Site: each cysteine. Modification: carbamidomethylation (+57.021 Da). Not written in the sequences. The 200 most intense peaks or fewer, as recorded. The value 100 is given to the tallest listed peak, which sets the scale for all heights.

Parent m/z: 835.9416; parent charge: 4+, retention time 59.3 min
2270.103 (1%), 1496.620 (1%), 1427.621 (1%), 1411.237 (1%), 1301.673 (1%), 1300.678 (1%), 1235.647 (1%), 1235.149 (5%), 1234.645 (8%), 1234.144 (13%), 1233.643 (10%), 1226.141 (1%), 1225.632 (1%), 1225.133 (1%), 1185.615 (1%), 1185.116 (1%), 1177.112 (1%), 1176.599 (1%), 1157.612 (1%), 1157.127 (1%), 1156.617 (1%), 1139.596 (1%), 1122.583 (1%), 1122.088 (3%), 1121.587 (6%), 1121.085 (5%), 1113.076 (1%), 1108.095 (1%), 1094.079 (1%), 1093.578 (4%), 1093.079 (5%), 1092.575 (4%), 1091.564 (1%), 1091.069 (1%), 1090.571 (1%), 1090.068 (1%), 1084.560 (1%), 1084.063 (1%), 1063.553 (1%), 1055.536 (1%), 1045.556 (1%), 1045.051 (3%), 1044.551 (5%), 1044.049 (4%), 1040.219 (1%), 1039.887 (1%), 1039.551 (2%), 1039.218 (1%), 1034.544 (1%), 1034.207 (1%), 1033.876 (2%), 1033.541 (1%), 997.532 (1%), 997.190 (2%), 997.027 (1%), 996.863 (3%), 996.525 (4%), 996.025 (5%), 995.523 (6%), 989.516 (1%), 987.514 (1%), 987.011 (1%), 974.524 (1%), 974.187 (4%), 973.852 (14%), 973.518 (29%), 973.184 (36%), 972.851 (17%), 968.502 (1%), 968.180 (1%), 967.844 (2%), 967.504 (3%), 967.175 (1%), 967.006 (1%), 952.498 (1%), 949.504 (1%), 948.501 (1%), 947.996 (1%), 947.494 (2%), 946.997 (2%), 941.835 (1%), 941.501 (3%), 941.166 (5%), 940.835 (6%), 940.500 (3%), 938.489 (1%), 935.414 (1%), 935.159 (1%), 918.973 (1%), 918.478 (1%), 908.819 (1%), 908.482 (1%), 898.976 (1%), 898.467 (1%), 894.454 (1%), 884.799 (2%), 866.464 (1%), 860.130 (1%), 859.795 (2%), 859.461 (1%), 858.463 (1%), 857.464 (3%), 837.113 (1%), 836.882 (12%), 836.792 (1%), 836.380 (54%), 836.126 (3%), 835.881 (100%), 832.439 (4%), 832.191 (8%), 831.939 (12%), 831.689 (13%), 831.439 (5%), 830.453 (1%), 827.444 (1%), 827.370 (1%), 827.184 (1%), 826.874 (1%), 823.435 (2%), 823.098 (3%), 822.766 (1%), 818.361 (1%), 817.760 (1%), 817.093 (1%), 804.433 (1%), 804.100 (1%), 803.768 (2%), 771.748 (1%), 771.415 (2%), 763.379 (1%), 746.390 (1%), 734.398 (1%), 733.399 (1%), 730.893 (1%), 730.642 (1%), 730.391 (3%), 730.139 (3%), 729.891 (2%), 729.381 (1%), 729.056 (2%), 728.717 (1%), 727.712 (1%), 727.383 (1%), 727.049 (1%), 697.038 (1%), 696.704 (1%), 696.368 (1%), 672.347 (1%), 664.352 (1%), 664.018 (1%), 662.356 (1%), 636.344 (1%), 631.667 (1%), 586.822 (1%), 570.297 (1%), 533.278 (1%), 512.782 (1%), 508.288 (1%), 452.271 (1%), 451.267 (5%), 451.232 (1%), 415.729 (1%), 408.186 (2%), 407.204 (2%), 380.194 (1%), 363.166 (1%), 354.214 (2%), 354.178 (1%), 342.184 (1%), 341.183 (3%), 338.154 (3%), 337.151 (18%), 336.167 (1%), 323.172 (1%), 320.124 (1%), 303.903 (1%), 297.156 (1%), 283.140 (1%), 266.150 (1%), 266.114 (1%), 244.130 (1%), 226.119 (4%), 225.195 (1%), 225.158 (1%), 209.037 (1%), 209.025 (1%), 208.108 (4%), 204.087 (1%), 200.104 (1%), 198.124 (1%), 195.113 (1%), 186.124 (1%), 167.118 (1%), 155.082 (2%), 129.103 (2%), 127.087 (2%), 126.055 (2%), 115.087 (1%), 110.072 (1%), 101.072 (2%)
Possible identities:
1. QPQAPPAGKPQGPPPPPQGGRPPRPAQGQQPPQ	0.90
Elemental formula: C147H230N48O42
Mass error: +1.1 ppm
Bond coverage: 15 of 32
Order not shown by the fragments: Q1-P2, P6-K9, P17-R21, P22-Q30, P32-Q33
Fragment matches:
* 101.07 = a1
* 127.09 = int. GP-CO
* 155.08 = int. GP
* 167.12 = int. PP-CO
* 186.12 = int. GK
* 195.11 = int. PP
* 198.12 = a2
* 200.10 = int. QA
* 208.11 = b2-H2O
* 226.12 = b2
* 244.13 = y2
* 266.15 = int. APP
* 283.14 = int. PQG
* 297.16 = int. PQA
* 323.17 = y3-H2O
* 336.17 = b3-H2O
* 337.15 = b3-NH3
* 338.15 = b3-NH3 13C
* 341.18 = y3
* 342.18 = y3 13C
* 354.18 = b3
* 354.21 = int. KPQ
* 380.19 = int. PQGP
* 407.20 = b4-H2O
* 408.19 = b4-NH3
* 451.23 = y4-H2O
* 451.27 = int. PPAGK
* 452.27 = int. PPAGK 13C
* 570.30 = b12-H2O^2+
* 631.67 = y18^3+
* 664.02 = y19^3+
* 664.35 = y19^3+ 13C
* 672.35 = b7-H2O
* 696.37 = y20^3+
* 696.70 = y20^3+ 13C
* 697.04 = y20^3+ 13C2
* 728.72 = y21^3+
* 729.06 = y21^3+ 13C
* 822.77 = y24^3+
* 823.10 = y24^3+ 13C
* 823.44 = y24^3+ 13C2
* 831.44 = parent-H2O^4+
* 831.69 = parent-NH3^4+
* 831.94 = parent-NH3^4+ 13C
* 832.19 = parent-NH3^4+ 13C2
* 832.44 = parent-NH3^4+ 13C3
* 857.46 = b9-H2O
* 858.46 = b9-H2O 13C
* 859.46 = b9-H2O 13C2
* 898.47 = y17^2+
* 898.98 = y17^2+ 13C
* 938.49 = y18-NH3^2+
* 940.50 = y28^3+
* 940.84 = y28^3+ 13C
* 941.17 = y28^3+ 13C2
* 941.50 = y28^3+ 13C3
* 947.00 = y18^2+
* 947.49 = y18^2+ 13C
* 948.00 = y18^2+ 13C2
* 948.50 = y18^2+ 13C3
* 972.85 = y29^3+
* 973.18 = y29^3+ 13C
* 973.52 = y29^3+ 13C2
* 973.85 = y29^3+ 13C3
* 987.01 = y19-NH3^2+
* 987.51 = y19-NH3^2+ 13C
* 995.52 = y19^2+
* 996.03 = y19^2+ 13C
* 996.53 = y19^2+ 13C2
* 997.03 = y19^2+ 13C3
* 1039.22 = y31^3+
* 1039.55 = y31^3+ 13C
* 1039.89 = y31^3+ 13C2
* 1040.22 = y31^3+ 13C3
* 1044.05 = y20^2+
* 1044.55 = y20^2+ 13C
* 1045.05 = y20^2+ 13C2
* 1045.56 = y20^2+ 13C3
* 1084.06 = y21-NH3^2+
* 1084.56 = y21-NH3^2+ 13C
* 1092.58 = y21^2+
* 1093.08 = y21^2+ 13C
* 1093.58 = y21^2+ 13C2
* 1094.08 = y21^2+ 13C3
* 1121.09 = y22^2+
* 1121.59 = y22^2+ 13C
* 1122.09 = y22^2+ 13C2
* 1122.58 = y22^2+ 13C3
* 1139.60 = b12-H2O
* 1176.60 = y23-NH3^2+
* 1185.12 = y23^2+
* 1185.62 = y23^2+ 13C
* 1225.13 = y24-NH3^2+
* 1225.63 = y24-NH3^2+ 13C
* 1226.14 = y24-NH3^2+ 13C2
* 1233.64 = y24^2+
* 1234.14 = y24^2+ 13C
* 1234.65 = y24^2+ 13C2
* 1235.15 = y24^2+ 13C3
* 1300.68 = y12
* 1301.67 = y12 13C

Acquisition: Sample from Homo sapiens. Recorded for this sample: material: stimulated saliva; extract: LysC and trypsin digest; method: nano-LC C18 reversed phase, Q Exactive HF, top12 DDA HCD. Spectra were acquired by HCD fragmentation.